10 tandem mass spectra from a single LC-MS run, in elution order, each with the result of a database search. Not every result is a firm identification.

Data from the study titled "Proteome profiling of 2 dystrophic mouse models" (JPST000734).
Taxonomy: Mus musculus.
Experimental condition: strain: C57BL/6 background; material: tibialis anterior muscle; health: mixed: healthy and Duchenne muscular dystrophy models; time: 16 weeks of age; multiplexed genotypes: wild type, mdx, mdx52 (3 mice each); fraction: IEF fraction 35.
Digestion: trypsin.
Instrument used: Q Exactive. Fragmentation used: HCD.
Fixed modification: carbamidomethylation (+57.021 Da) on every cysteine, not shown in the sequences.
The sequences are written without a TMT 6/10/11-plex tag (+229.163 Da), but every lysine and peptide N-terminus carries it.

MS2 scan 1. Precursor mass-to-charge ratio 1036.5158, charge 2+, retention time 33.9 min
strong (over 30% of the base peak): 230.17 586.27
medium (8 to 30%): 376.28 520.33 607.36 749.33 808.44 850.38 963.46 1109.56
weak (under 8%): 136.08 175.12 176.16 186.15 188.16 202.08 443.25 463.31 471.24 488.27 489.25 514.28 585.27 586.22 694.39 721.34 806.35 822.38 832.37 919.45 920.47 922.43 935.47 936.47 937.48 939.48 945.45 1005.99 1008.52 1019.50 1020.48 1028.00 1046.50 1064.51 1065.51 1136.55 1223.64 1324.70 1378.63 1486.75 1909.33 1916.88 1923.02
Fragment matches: 586.27 b4, 230.17 tag ion, 850.38 b6, 520.33 y3, 376.28 y1, 749.33 b5, 808.44 y6, 607.36 y4, 1109.56 y9, 963.46 b7, 694.39 y5, 832.37 b6-H2O, 471.24 b3-H2O, 937.48 y7, 1008.52 y8, 463.31 y2, 1028.00 p-NH3^2+, 1046.50 b8-H2O, 1486.75 y12, 489.25 b3, 822.38 a6, 1065.51 b8 isotope, 721.34 a5, 1064.51 b8, 945.45 b7-H2O, 935.47 a7, 1378.63 b11, 202.08 NS internal, 136.08 Imm-Y
Top hit: DSGD(-h2o)YTITAENSSGSK, fair, 70%; else D(-h2o)SGDYTITAENSSGSK, speculative, 15%
The doubt is over which residue is modified.

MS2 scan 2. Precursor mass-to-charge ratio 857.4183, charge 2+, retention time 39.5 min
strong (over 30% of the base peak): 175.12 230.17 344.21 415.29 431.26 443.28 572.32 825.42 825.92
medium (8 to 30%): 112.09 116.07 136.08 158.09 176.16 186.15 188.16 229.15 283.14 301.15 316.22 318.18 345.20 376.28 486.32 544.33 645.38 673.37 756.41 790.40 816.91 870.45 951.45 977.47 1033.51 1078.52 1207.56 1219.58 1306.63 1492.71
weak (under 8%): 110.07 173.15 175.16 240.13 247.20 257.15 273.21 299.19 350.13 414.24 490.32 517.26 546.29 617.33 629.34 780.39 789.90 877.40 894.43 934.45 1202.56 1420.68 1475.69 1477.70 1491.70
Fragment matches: 431.26 y3, 230.17 tag ion, 825.92 p-CH4SO^2+ isotope, 344.21 b1, 825.42 p-CH4SO^2+, 175.12 y1, 443.28 b2, 415.29 a2, 572.32 b3, 316.22 a1, 136.08 Imm-Y, 870.45 b6-CH4SO, 1219.58 b9-CH4SO, 673.37 b4, 301.15 y2-NH3, 158.09 y1-NH3, 1078.52 y9-CH4SO, 756.41 b5-CH4SO, 318.18 y2, 1207.56 y10-CH4SO, 977.47 y8-CH4SO, 544.33 a3, 645.38 a4, 229.15 IE(me)-CO internal, 112.09 Imm-R-NH3, 1306.63 y11-CH4SO, 1033.51 b7-CH4SO, 894.43 y7, 257.15 IE(me) internal, 877.40 y7-NH3, 617.33 y5, 546.29 y4, 780.39 y6, 414.24 y3-NH3, 350.13 YAD internal, 934.45 b6
Top hit: NVETM(ox)NYADIE(me)R, good, 90%
Calculated mass: 1712.8242 Da
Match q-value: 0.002

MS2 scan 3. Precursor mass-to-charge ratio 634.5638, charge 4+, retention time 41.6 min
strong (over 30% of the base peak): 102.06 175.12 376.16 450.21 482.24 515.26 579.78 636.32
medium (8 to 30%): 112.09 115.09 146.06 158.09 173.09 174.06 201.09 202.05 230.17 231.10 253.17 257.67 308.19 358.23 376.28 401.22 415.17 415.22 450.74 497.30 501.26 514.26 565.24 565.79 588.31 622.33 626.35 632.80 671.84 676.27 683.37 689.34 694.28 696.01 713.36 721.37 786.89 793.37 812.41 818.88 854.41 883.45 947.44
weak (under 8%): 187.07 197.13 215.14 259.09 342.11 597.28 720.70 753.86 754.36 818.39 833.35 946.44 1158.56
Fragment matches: 579.78 b8^2+, 482.24 y7^2+, 450.21 y3, 515.26 b7^2+, 636.32 b9^2+, 376.16 y2-NH3, 175.12 y1, 102.06 Imm-E, 415.22 b5^2+, 671.84 b10^2+, 694.28 y5, 713.36 b11-H2O^2+, 230.17 tag ion, 112.09 Imm-R-NH3, 689.34 y11^2+, 812.41 b5-NH3, 158.09 y1-NH3, 565.24 y4, 632.80 y10^2+, 514.26 LRED internal, 786.89 b12^2+, 696.01 b16^3+, 683.37 b4-NH3, 201.09 EA internal, 676.27 y5-H2O, 358.23 b1, 257.67 b2^2+, 626.35 b3-NH3, 497.30 b2-NH3, 947.44 y7-NH3 isotope, 173.09 AT internal, 231.10 TE internal, 450.74 b6^2+, 883.45 b6-NH3, 754.36 y12^2+ isotope, 946.44 y7-NH3, 187.07 EG internal, 1158.56 b8, 753.86 y12^2+, 259.09 EE internal, 597.28 y9^2+, 833.35 y6-NH3, 818.39 y13^2+
Top hit: QREGEAEELATELREDGW(diox)R, good, 90%
Calculated mass: 2534.2200 Da
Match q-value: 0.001

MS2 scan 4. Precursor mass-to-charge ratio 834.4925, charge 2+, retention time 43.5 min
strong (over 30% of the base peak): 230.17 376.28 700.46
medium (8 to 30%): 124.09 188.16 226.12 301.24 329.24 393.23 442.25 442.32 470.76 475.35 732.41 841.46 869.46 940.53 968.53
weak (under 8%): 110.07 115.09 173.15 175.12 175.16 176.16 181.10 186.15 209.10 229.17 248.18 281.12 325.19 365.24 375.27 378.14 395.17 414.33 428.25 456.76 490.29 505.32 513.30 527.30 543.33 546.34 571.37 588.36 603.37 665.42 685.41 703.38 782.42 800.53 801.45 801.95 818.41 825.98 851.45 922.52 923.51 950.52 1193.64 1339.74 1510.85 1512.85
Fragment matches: 230.17 tag ion, 700.46 y4, 376.28 y1, 329.24 b1, 869.46 b6, 301.24 a1, 841.46 a6, 940.53 a7, 968.53 b7, 475.35 y2, 442.32 b2, 851.45 b6-H2O, 950.52 b7-H2O, 571.37 b3, 782.42 b5, 1339.74 y10, 325.19 VPQ internal, 825.98 p-NH3^2+, 414.33 a2, 1193.64 b9
Top hit: VLED(-h2o)NSVPQVK, good, 85%
Calculated mass: 1666.9660 Da
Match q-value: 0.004

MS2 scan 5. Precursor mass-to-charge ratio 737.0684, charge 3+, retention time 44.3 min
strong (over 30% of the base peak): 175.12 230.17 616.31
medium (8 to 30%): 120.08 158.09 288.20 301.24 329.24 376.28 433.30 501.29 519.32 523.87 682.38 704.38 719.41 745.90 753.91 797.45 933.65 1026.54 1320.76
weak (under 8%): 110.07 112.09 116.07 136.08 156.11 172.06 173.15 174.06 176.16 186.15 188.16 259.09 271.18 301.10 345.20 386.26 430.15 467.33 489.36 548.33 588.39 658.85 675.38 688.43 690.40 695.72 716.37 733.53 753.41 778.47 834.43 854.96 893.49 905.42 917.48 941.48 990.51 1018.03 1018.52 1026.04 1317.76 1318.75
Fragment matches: 230.17 tag ion, 175.12 y1, 616.31 b4, 719.41 y7, 501.29 b3, 329.24 b1, 301.24 a1, 745.90 b9^2+, 158.09 y1-NH3, 753.91 y11-NH3^2+ isotope, 288.20 y2, 797.45 y12^2+, 753.41 y11-NH3^2+, 834.43 y8, 854.96 y13^2+, 386.26 b2, 905.42 b6, 112.09 Imm-R-NH3, 271.18 y2-NH3
Top hit: VGDDAW(diox)IKDTTGTALR, good, 85%
Calculated mass: 2208.1792 Da
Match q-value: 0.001

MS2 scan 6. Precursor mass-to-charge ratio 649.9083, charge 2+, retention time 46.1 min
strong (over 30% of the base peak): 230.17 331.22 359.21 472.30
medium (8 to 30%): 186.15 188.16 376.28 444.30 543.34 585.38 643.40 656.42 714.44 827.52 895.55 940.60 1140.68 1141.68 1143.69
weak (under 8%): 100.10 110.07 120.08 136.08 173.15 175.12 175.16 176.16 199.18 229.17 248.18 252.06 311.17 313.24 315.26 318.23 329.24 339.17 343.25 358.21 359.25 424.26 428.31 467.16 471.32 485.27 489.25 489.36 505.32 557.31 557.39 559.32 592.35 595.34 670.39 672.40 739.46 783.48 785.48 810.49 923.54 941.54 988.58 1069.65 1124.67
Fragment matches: 230.17 tag ion, 359.21 b1, 472.30 b2, 331.22 a1, 714.44 y5, 376.28 y1, 585.38 b3, 827.52 y6, 444.30 a2, 940.60 y7, 643.40 y4, 895.55 a7, 656.42 b4, 557.39 a3, 923.54 b7, 489.36 y2, 339.17 IAD(-h2o)G internal, 810.49 y6-NH3, 359.25 y1-NH3
Top hit: EIIAD(-h2o)GLK, good, 90%
Calculated mass: 1297.8011 Da
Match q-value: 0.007

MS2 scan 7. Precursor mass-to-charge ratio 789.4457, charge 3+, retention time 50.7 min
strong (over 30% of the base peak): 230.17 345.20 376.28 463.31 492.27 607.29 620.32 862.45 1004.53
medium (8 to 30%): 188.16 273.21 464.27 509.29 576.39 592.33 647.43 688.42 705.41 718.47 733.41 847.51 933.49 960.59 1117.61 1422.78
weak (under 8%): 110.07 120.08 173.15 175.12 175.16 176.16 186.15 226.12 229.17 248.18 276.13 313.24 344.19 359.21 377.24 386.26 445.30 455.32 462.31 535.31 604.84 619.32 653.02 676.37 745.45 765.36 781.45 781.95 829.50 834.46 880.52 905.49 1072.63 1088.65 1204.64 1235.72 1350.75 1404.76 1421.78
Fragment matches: 230.17 tag ion, 492.27 b2, 607.29 b3, 464.27 a2, 688.42 y4, 120.08 Imm-F, 880.52 y11^2+, 676.37 b7^2+, 377.24 b1, 604.84 b6^2+
Top hit: FDDPKFE(me)VIDKPQS, tentative, 40%

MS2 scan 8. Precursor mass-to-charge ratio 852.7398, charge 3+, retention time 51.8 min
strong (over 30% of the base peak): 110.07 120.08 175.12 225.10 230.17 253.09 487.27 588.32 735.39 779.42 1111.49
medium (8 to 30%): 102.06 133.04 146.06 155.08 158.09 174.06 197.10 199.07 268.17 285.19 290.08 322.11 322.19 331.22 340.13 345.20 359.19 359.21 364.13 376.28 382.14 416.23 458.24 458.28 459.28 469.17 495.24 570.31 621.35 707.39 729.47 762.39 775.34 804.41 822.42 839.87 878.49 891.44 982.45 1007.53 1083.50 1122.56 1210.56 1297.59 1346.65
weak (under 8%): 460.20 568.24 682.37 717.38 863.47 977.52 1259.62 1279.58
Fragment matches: 779.42 y6, 110.07 Imm-H, 120.08 Imm-F, 588.32 b4, 230.17 tag ion, 1111.49 b8, 175.12 y1, 225.10 SH internal, 253.09 HD internal, 487.27 b3, 735.39 b5, 878.49 y7, 495.24 y3-NH3, 1007.53 y8, 822.42 b6, 1122.56 y9, 570.31 b4-H2O, 340.13 SHD internal, 775.34 b12^2+, 359.21 b1, 458.24 PGLW(kyn) internal, 364.13 HDE-H2O internal, 155.08 PG internal, 1210.56 b9, 839.87 b13^2+, 469.17 SHDE internal, 982.45 b7, 133.04 Imm-C(cam), 416.23 b2, 804.41 b6-H2O, 382.14 HDE internal, 102.06 Imm-E, 762.39 y6-NH3, 1346.65 y11, 290.08 CE internal, 268.17 PGL internal, 331.22 a1, 459.28 a3, 322.11 SHD-H2O internal, 707.39 a5, 197.10 SH-CO internal, 1083.50 a8, 158.09 y1-NH3, 322.19 y2, 1297.59 b10, 1259.62 y10, 717.38 b5-H2O, 682.37 y5, 1279.58 b10-H2O
Top hit: EGATFSCEVSHDEVPGLW(kyn)FR, good, 90%
Calculated mass: 2555.1954 Da
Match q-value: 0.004

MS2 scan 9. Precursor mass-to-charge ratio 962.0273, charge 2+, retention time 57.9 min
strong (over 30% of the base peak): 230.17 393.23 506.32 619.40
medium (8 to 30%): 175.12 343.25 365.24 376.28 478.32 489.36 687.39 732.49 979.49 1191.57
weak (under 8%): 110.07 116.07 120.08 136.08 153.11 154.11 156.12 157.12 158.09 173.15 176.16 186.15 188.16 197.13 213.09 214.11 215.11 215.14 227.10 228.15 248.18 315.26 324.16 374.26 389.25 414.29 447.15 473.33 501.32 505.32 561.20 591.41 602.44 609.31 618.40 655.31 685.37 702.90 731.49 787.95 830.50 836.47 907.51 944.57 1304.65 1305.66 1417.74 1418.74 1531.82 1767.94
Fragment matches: 230.17 tag ion, 393.23 b1, 506.32 b2, 619.40 b3, 365.24 a1, 979.49 y8, 732.49 b4, 478.32 a2, 1191.57 y10, 175.12 y1, 389.25 y3, 136.08 Imm-Y, 591.41 a3, 447.15 PDAM(diox) internal, 1418.74 y12 isotope, 213.09 PD internal, 1417.74 y12, 215.14 LT internal, 1305.66 y11 isotope, 561.20 PDAM(diox)N internal, 1304.65 y11, 158.09 y1-NH3, 944.57 b6, 197.13 LT-H2O internal
Top hit: YILLPDAM(diox)NIELTR, good, 85%
Calculated mass: 1922.0386 Da
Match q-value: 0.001

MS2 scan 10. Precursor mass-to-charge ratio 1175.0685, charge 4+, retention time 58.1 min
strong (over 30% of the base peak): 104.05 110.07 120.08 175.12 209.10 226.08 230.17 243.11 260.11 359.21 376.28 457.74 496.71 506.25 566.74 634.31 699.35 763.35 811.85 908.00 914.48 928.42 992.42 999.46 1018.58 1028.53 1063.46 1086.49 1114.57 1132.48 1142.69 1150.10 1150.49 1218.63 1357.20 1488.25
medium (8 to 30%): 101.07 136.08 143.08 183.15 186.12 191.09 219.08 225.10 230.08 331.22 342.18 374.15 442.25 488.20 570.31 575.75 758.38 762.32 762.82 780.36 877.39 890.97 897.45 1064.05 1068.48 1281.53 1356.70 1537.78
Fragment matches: 230.17 tag ion, 110.07 Imm-H, 457.74 y8^2+, 928.42 b6-CH4SO, 175.12 y1, 104.05 Imm-M, 1063.46 b7, 1150.10 y22^2+, 209.10 HA internal, 359.21 b1, 1357.20 y25^2+ isotope, 992.42 b6, 914.48 y8, 1114.57 y21^2+, 1132.48 b8-H2O, 1218.63 y23^2+, 243.11 QN internal, 120.08 Imm-F, 763.35 b4, 260.11 MQ internal, 506.25 b2, 999.46 b7-CH4SO, 634.31 b3, 1150.49 b8, 1086.49 b8-CH4SO, 699.35 b4-CH4SO, 1028.53 y19^2+, 331.22 y2, 136.08 Imm-Y, 877.39 b5, 1356.70 y25^2+, 101.07 Imm-Q, 1064.05 y20^2+, 342.18 QNV internal, 191.09 SM-CO internal, 1281.53 b9, 570.31 b3-CH4SO, 897.45 y8-NH3, 374.15 MQN internal, 890.97 y17^2+, 219.08 SM internal, 230.08 ND internal, 442.25 b2-CH4SO
Top hit: EM(ox)QENDASMQNVVFDYLHATAFQGTPLAQAVEGPSENVRR with an M+2 precursor, good, 90%
Calculated mass: 4694.2332 Da
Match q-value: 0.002